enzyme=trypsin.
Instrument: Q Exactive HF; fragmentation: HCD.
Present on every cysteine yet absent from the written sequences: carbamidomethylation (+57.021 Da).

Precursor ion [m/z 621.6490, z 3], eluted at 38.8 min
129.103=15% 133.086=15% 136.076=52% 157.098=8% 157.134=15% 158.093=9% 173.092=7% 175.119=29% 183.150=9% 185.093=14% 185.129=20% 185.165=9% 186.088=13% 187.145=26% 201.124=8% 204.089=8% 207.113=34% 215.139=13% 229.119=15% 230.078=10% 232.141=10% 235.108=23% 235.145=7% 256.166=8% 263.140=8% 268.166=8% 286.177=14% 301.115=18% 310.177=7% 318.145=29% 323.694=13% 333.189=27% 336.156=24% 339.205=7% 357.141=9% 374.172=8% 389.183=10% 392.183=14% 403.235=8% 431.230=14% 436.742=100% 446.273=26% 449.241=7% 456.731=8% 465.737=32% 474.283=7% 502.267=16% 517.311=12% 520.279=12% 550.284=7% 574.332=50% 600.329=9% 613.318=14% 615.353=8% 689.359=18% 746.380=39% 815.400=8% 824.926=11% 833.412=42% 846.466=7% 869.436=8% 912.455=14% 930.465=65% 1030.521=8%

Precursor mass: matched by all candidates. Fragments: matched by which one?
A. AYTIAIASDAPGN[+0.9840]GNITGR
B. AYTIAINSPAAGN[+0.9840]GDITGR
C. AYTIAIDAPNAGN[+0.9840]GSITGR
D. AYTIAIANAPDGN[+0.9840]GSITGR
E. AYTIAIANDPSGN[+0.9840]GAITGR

AYTIAIANDPSGN[+0.9840]GAITGR, labeled E. b and y ions that find a matching peak: 8 for A, 8 for B, 10 for C, 8 for D and 16 for E.

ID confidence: 99%
Interpreted peaks: y1 (175.119), y2 (232.141), y3 (333.189), y4 (446.273), y5 (517.311), y6 (574.332), y7 (689.359), y8 (746.380), y9 (833.412), y10 (930.465), y10++ (465.737), b2 (235.108), b3 (336.156), b4 (449.241), b5 (520.279), b10 (1030.521), y1-NH3 (158.093), y9-H2O (815.400), y10-H2O (912.455), y10-H2O++ (456.731), b3-H2O (318.145), b4-H2O (431.230), b5-H2O (502.267), b6-H2O (615.353), a2 (207.113), internal PS-CO (157.098), internal IA-CO (157.134), internal PS (185.093), internal IA (185.129), internal AN (186.088), internal TI-CO (187.145), internal TI (215.139), internal ND (230.078), internal AIA (256.166), internal TIA-H2O (268.166), internal TIA (286.177), internal AND (301.115), internal DPSG (357.141), imm. Y (136.076)